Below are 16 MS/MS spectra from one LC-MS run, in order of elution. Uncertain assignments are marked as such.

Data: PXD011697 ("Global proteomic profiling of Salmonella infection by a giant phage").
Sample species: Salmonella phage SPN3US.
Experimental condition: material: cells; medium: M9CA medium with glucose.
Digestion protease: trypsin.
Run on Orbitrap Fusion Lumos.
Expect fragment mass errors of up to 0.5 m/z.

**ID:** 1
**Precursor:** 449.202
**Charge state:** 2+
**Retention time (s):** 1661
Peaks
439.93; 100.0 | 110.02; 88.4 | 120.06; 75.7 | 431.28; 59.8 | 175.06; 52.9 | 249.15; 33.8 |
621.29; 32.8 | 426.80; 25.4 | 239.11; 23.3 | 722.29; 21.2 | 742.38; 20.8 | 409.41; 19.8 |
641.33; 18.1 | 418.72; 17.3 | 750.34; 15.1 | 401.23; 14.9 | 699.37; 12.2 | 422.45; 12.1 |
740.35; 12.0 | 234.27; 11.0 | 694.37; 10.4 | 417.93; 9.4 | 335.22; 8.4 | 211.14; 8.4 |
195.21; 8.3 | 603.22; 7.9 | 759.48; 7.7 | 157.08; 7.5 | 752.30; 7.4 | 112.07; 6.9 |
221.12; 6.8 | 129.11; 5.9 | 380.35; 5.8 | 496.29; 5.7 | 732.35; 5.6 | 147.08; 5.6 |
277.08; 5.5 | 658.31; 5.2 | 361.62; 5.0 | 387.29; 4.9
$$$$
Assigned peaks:
- 147.08: y1
- 234.27: y2
- 335.22: y3
- 621.29: y6
- 750.34: y7
- 277.08: b2
- 129.11: y1-H2O
- 603.22: y6-H2O
- 732.35: y7-H2O
- 249.15: a2
- 439.93: precursor-H2O++
Matches: {"FEGNDTSK": "85%"}
Mods: none; Theoretical neutral mass: 896.3876 Da; Bond coverage: 5 of 7

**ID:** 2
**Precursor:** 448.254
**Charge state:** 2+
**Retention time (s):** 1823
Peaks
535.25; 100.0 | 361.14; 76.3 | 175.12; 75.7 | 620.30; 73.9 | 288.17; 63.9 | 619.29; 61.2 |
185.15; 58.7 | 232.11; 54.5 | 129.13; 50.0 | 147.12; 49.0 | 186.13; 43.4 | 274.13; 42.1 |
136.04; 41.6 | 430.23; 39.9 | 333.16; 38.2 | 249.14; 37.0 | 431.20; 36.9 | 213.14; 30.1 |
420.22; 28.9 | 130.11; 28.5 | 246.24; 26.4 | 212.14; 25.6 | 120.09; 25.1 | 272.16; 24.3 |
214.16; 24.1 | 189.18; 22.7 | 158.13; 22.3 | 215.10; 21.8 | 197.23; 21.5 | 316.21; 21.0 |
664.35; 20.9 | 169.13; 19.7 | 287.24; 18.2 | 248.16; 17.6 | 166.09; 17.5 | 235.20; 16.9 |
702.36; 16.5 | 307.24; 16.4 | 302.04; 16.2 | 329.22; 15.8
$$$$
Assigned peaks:
- 175.12: y1
- 246.24: y2
- 272.16: y5++
- 158.13: y1-NH3
- 535.25: b6-H2O
- 129.13: a2
Matches: {"GVPVEAPAR": "45%"}

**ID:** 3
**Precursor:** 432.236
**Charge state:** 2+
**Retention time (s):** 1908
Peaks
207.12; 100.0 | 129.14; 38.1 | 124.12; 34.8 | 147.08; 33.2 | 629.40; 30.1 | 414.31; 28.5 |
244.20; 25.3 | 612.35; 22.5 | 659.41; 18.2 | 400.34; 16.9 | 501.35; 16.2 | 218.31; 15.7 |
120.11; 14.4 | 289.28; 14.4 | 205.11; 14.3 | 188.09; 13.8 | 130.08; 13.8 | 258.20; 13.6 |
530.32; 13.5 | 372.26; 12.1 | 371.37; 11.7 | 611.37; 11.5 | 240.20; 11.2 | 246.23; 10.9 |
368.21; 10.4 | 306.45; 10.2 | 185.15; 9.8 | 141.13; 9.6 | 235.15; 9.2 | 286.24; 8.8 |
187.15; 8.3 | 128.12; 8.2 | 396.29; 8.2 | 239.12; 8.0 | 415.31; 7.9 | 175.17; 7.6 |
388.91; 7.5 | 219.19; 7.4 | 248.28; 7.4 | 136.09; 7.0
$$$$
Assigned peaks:
- 147.08: y1
- 244.20: y2
- 372.26: y3
- 501.35: y4
- 629.40: y5
- 388.91: y6++
- 235.15: b2
- 129.14: y1-H2O
- 611.37: y5-H2O
- 612.35: y5-NH3
- 207.12: a2
- 120.11: imm. F
Matches: {"SFQEKPK": "98%"}
Mods: none; Theoretical neutral mass: 862.4549 Da; Bond coverage: 6 of 6

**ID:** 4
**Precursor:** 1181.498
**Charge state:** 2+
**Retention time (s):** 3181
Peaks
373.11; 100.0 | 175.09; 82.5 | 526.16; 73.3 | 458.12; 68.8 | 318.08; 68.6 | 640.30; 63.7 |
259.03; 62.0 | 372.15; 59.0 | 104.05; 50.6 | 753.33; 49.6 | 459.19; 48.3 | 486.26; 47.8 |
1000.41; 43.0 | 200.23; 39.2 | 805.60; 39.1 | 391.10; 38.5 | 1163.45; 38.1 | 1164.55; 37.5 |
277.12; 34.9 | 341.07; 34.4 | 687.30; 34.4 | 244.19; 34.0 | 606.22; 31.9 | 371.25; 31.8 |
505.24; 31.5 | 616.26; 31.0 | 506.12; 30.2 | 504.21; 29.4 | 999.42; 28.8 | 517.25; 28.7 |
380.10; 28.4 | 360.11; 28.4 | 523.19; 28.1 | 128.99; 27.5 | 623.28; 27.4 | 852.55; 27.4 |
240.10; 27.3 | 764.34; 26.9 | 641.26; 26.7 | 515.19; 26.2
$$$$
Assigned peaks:
- 526.16: y4
- 640.30: y5
- 753.33: y6
- 852.55: y7
- 805.60: y14++
- 318.08: b3
- 128.99: y1-H2O
- 371.25: y3-H2O
- 623.28: y5-NH3
- 104.05: imm. M
- 641.26: y5 isotope
Matches: {"ADMMGC(cam)SPGWGC(cam)EAVINHQNK": "90%"}
Mods: carbamidomethylation on C6 and carbamidomethylation on C12; Theoretical neutral mass: 2360.9759 Da; Bond coverage: 6 of 20

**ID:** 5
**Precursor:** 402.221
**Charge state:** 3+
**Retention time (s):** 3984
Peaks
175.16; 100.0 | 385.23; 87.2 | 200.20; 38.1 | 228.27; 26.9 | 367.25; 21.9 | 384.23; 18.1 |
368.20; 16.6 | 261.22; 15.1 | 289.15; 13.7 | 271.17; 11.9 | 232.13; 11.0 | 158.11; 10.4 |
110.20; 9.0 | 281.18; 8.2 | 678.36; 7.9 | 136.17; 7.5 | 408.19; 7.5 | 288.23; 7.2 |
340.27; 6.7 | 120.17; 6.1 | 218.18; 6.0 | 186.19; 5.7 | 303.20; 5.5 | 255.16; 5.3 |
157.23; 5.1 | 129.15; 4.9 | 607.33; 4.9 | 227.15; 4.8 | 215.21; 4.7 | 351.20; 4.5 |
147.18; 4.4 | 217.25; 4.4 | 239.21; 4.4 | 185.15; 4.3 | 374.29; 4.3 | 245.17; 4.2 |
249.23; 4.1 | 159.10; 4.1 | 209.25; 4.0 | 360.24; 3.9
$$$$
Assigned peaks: none made
Matches: not identified

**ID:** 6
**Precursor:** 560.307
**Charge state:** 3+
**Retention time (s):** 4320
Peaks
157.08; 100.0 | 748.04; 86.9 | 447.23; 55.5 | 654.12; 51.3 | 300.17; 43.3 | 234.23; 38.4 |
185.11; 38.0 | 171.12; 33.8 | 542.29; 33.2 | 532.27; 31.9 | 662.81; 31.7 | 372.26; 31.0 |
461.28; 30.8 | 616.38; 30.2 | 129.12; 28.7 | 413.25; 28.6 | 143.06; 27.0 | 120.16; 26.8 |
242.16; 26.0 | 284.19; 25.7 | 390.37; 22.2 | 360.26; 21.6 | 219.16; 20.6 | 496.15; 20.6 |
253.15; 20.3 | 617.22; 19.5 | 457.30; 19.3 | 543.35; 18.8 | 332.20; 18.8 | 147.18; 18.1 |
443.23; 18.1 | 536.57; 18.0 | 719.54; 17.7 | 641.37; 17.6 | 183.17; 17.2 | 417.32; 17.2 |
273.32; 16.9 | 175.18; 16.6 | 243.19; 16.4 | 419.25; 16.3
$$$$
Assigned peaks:
- 147.18: y1
- 234.23: y2
- 662.81: y11++
- 719.54: y12++
- 748.04: y13++
- 185.11: b2
- 242.16: b3
- 129.12: y1-H2O
- 157.08: a2
Matches: {"ALGLQQSDIDKYISK": "90%"}
Mods: none; Theoretical neutral mass: 1677.8938 Da; Bond coverage: 5 of 14

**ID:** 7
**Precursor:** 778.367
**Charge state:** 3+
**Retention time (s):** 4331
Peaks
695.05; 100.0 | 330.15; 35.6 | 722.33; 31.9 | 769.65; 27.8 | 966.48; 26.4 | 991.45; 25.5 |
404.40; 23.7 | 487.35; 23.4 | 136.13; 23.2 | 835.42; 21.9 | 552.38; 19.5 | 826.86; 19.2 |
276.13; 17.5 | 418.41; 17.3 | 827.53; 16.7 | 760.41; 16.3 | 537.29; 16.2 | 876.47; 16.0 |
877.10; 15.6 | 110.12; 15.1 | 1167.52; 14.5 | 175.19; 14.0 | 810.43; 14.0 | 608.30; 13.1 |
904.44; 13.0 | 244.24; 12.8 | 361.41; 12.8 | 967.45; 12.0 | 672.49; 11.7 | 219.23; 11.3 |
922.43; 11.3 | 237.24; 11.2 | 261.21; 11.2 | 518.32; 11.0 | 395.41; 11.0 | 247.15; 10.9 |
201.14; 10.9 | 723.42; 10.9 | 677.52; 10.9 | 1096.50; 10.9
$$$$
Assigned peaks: none made
Matches: no confident match

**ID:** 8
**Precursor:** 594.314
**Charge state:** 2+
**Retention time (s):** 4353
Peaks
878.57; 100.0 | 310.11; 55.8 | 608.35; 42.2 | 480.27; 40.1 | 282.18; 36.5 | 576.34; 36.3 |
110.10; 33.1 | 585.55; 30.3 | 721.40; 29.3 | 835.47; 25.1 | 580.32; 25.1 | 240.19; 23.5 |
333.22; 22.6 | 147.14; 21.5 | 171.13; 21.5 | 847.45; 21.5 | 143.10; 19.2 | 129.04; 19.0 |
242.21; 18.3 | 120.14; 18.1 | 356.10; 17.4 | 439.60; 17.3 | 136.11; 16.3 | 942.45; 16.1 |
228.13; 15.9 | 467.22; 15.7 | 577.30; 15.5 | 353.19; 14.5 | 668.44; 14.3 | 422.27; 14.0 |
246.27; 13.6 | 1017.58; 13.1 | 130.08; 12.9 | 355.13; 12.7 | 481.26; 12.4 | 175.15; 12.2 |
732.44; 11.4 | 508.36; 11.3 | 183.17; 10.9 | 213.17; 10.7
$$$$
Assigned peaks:
- 175.15: y1
- 333.22: y3
- 480.27: y4
- 608.35: y5
- 721.40: y6
- 835.47: y7
- 240.19: b2
- 353.19: b3
- 467.22: b4
- 580.32: b5
- 585.55: precursor-H2O++
- 120.14: imm. F
- 481.26: y4 isotope
Matches: {"(pyro)-QQLNLQFGTR": "95%"}
Mods: cyclisation to pyroglutamate on the N-terminus; Theoretical neutral mass: 1186.6095 Da; Bond coverage: 7 of 9

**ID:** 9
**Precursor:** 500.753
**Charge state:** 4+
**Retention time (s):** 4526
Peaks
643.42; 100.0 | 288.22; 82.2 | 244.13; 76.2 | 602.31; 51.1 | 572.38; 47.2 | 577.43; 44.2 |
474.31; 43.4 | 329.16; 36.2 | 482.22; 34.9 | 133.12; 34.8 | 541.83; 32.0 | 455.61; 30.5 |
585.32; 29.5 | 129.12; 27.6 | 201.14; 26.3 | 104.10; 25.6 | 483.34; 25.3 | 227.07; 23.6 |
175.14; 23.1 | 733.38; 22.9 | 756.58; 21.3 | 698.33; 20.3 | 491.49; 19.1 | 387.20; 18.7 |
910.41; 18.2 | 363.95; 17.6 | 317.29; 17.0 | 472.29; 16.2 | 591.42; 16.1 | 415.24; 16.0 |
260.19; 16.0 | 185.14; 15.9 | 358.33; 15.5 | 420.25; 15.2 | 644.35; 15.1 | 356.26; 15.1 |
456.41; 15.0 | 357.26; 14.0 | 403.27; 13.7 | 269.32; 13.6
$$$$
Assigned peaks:
- 175.14: y1
- 288.22: y2
- 403.27: y3
- 474.31: y4
- 602.31: y5
- 733.38: y6
- 244.13: b2
- 541.83: b10++
- 577.43: b11++
- 585.32: y5-NH3
- 227.07: b2-NH3
- 104.10: imm. M
Matches: {"DQPDPHHAALALMQADLR at M+1": "90%"}
Mods: none; Theoretical neutral mass: 1997.9741 Da; Bond coverage: 9 of 17

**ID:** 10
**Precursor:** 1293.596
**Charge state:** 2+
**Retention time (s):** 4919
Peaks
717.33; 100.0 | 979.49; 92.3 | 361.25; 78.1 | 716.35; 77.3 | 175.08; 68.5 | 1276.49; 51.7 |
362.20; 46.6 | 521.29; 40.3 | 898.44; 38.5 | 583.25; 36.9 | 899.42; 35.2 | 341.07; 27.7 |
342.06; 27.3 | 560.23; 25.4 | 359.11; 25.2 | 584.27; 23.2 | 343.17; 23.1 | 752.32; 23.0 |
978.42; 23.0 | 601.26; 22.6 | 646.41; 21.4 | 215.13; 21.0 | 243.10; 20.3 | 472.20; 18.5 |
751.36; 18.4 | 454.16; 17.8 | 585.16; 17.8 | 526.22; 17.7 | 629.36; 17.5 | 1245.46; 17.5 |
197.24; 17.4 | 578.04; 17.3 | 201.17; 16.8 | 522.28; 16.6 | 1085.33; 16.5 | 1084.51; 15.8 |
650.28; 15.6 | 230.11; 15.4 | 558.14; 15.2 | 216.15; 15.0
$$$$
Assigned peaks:
- 175.08: y1
- 521.29: y4
- 650.28: y5
- 751.36: y6
- 898.44: y7
- 1084.51: y9
- 243.10: b2
- 601.26: b5
- 979.49: y8-H2O
- 583.25: b5-H2O
- 215.13: a2
- 522.28: y4 isotope
Matches: {"EIENDLAESQNVC(cam)SVFTEAQFR": "90%"}
Mods: carbamidomethylation on C13; Theoretical neutral mass: 2585.1704 Da; Bond coverage: 8 of 21

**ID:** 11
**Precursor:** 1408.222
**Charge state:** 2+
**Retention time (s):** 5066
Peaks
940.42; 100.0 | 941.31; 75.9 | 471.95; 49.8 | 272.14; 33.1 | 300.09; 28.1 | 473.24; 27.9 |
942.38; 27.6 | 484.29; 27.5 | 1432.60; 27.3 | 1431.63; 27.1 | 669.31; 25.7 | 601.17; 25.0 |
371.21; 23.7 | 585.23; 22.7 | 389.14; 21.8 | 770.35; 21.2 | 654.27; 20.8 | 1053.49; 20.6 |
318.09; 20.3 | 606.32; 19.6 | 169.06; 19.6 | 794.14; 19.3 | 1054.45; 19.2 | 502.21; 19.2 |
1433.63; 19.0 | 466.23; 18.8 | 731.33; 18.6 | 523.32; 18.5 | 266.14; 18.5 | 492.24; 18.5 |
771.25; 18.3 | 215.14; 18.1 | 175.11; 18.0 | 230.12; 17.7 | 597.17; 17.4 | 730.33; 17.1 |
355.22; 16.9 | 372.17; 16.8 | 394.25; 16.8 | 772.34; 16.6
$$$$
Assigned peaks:
- 601.17: y5
- 730.33: y6
- 940.42: y8
- 1053.49: y9
- 1431.63: y13
- 318.09: b3
- 389.14: b4
- 502.21: b5
- 731.33: b7
- 169.06: b2-H2O
- 300.09: b3-H2O
- 371.21: b4-H2O
- 585.23: b6-H2O
- 770.35: b8-H2O
- 941.31: y8 isotope
- 1432.60: y13 isotope
Matches: {"EGMALTQGPVTGELPPALLPIEEHGMK": "90%"}
Mods: none; Theoretical neutral mass: 2814.4296 Da; Bond coverage: 9 of 26

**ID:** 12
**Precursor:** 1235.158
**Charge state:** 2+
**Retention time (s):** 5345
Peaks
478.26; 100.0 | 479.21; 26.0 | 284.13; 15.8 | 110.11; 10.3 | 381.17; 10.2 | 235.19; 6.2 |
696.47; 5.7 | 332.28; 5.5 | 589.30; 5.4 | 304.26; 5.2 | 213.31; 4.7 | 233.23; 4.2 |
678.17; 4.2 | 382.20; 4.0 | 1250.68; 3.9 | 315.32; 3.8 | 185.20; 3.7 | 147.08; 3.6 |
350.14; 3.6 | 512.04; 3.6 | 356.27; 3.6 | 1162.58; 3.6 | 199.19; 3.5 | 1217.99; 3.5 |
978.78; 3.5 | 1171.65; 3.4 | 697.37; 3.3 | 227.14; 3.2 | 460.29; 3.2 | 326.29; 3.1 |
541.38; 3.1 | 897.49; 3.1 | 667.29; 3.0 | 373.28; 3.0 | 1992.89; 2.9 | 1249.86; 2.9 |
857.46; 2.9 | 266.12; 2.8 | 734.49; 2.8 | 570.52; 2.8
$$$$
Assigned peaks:
- 147.08: y1
- 284.13: y2
- 381.17: y3
- 478.26: y4
- 678.17: y6
- 227.14: b2
- 696.47: b6
- 1249.86: b11
- 266.12: y2-H2O
- 460.29: y4-H2O
- 589.30: y5-H2O
- 199.19: a2
- 110.11: imm. H
- 479.21: y4 isotope
- 697.37: b6 isotope
Matches: {"LISLLRPEEVVLEANDAEPPHQ": "90%"}
Mods: none; Theoretical neutral mass: 2468.2911 Da; Bond coverage: 8 of 21

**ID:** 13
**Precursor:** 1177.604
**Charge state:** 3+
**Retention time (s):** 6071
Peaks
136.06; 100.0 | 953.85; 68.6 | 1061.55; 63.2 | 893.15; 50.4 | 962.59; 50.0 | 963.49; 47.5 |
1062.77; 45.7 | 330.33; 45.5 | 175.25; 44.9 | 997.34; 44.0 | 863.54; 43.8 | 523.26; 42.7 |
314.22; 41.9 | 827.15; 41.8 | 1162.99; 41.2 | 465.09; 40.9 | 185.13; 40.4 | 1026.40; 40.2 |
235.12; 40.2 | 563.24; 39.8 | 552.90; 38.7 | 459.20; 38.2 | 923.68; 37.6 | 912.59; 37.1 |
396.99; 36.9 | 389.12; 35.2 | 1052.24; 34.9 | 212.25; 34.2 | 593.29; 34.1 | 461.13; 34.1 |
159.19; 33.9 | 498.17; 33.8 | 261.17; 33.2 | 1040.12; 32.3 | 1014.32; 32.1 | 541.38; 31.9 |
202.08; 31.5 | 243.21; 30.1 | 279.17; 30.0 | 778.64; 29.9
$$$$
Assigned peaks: none made
Matches: unassigned

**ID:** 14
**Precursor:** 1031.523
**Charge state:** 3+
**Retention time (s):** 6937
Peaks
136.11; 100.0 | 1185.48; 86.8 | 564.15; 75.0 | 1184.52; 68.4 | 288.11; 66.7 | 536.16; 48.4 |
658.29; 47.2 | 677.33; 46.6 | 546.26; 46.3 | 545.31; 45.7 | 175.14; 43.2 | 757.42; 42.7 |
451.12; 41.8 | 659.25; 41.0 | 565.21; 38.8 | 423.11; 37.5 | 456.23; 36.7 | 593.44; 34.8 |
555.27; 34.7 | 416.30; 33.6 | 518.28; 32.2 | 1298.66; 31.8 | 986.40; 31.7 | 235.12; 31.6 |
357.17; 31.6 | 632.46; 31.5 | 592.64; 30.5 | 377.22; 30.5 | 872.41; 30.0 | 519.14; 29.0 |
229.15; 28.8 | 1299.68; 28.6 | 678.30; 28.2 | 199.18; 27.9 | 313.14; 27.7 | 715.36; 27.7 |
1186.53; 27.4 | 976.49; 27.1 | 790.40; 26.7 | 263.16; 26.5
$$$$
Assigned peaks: none made
Matches: unassigned

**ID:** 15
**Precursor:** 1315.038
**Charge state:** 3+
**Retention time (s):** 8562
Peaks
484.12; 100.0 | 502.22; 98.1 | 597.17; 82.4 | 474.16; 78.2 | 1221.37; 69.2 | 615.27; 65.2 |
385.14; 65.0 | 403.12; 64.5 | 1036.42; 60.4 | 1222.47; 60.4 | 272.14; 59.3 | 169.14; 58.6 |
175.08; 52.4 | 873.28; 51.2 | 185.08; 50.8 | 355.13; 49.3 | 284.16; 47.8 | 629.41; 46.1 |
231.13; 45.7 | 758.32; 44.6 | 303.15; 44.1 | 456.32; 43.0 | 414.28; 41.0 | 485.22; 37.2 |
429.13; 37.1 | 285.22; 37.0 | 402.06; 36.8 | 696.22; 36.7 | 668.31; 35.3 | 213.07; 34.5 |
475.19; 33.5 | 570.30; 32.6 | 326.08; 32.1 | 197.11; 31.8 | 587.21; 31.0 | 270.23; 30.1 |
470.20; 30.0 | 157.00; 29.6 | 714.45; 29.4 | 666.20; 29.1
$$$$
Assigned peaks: none made
Matches: no peptide assigned

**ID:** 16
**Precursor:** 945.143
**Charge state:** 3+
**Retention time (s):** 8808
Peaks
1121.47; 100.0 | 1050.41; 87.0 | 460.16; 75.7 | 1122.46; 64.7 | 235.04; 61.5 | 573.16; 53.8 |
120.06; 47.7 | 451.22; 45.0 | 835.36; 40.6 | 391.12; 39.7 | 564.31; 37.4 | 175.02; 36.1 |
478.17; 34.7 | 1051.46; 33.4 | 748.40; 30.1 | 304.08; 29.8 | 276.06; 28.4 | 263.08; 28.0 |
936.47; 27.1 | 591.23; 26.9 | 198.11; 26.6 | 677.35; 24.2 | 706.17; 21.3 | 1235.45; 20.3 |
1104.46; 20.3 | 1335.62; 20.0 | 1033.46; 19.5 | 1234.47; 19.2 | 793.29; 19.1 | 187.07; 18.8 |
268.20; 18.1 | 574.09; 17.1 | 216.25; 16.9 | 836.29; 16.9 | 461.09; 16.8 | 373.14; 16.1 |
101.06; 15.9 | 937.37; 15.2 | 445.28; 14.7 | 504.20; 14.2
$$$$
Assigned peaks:
- 175.02: y1
- 304.08: y2
- 451.22: y3
- 564.31: y4
- 677.35: y5
- 748.40: y6
- 835.36: y7
- 936.47: y8
- 1050.41: y9
- 1121.47: y10
- 1335.62: y12
- 263.08: b2
- 391.12: b3
- 478.17: b4
- 591.23: b5
- 793.29: b7
- 1033.46: y9-NH3
- 1104.46: y10-NH3
- 373.14: b3-H2O
- 460.16: b4-H2O
- 573.16: b5-H2O
- 235.04: a2
- 120.06: imm. F
- 574.09: b5-H2O isotope
- 836.29: y7 isotope
- 937.37: y8 isotope
- 1051.46: y9 isotope
- 1122.46: y10 isotope
Matches: {"DFQSLMAGETSFLATLANTSALLFER": "99%"}
Mods: none; Theoretical neutral mass: 2832.4004 Da; Bond coverage: 16 of 25